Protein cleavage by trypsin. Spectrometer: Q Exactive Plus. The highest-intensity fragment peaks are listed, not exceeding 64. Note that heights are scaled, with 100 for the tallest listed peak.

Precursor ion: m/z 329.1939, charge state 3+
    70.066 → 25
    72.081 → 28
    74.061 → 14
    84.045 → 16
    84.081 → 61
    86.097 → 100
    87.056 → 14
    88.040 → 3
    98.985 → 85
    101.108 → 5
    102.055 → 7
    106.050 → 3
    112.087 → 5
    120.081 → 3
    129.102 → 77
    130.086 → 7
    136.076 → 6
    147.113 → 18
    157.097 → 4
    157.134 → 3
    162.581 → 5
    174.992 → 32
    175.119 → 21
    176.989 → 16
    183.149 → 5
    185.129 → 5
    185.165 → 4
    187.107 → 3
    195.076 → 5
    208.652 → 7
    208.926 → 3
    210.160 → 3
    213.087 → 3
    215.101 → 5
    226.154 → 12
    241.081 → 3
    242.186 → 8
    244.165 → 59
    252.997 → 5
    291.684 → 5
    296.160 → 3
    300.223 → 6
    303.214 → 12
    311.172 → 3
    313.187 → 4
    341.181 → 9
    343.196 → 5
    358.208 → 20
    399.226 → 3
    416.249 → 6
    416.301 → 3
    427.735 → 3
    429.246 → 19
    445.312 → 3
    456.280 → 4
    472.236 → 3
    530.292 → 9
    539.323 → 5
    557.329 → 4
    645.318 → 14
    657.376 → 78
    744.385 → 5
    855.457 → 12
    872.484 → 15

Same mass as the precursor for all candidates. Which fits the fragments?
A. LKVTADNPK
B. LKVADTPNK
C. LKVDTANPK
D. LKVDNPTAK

LKVDTANPK, choice C. Matched b and y fragment ions: 8 for A, 7 for B, 12 for C and 9 for D.

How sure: 99%
Peak identities: y(1) (147.113), y(1)++ (74.061), y(2) (244.165), y(3) (358.208), y(4) (429.246), y(5) (530.292), y(6) (645.318), y(7) (744.385), y(8) (872.484), b(2) (242.186), b(4) (456.280), b(5) (557.329), y(1)-H2O (129.102), y(1)-NH3 (130.086), y(2)-H2O (226.154), y(3)-NH3 (341.181), y(8)-NH3 (855.457), y(8)-H2O++ (427.735), b(5)-H2O (539.323), internal VD-CO (187.107), internal VD (215.101), internal KVD (343.196), imm P (70.066), imm V (72.081), imm K-NH3 (84.081), imm L/I (86.097), imm N (87.056), imm D (88.040), imm K (101.108)